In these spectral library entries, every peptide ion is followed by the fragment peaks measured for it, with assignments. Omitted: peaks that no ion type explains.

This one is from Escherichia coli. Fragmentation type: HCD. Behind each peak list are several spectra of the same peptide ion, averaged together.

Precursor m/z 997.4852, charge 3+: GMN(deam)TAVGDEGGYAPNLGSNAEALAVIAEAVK
212.10:0.420 internal PN / 217.08:0.050 internal N(deam)T / 246.18:0.125 y2+ / 270.11:0.053 internal N(deam)TA-H2O / 283.14:0.056 internal APN / 288.12:0.061 internal N(deam)TA /
315.13:0.053 internal NAE / 317.22:0.226 y3+ / 325.19:0.175 internal PNL / 330.14:0.069 internal GSNA / 371.19:0.071 internal AEAV / 382.21:0.081 internal PNLG /
396.22:0.049 internal APNL / 405.14:0.090 b4+ / 428.25:0.044 y4-H2O+ / 446.26:0.282 y4+ / 458.17:0.128 b5-H2O+ / 469.24:0.062 internal PNLGS /
476.18:0.151 b5+ / 517.30:0.479 y5+ / 557.24:0.193 b6-H2O+ / 583.28:0.092 internal PNLGSN / 630.38:0.578 y6+ / 729.45:0.623 y7+ /
747.30:0.083 b8+ / 800.49:1.000 y8+ / 858.33:0.078 b9-H2O+ / 874.98:0.062 y18-H2O++ / 883.99:0.342 y18++ / 913.57:0.699 y9+ /
984.61:0.855 y10+ / 1113.65:0.820 y11+ / 1135.43:0.154 b12-H2O+ / 1153.44:0.204 b12+ / 1184.69:0.397 y12+ / 1206.47:0.342 b13-H2O+ /
1224.48:0.577 b13+ / 1298.73:0.223 y13+ / 1385.77:0.180 y14+ / 1425.76:0.117 y15-NH3+ / 1435.58:0.172 b15+ / 1442.79:0.499 y15+ /
1548.66:0.126 b16+ / 1749.94:0.078 y18-NH3+ / 1766.96:0.124 y18+ / 1767.96:0.188 y18+ M+1
Certainty: 95%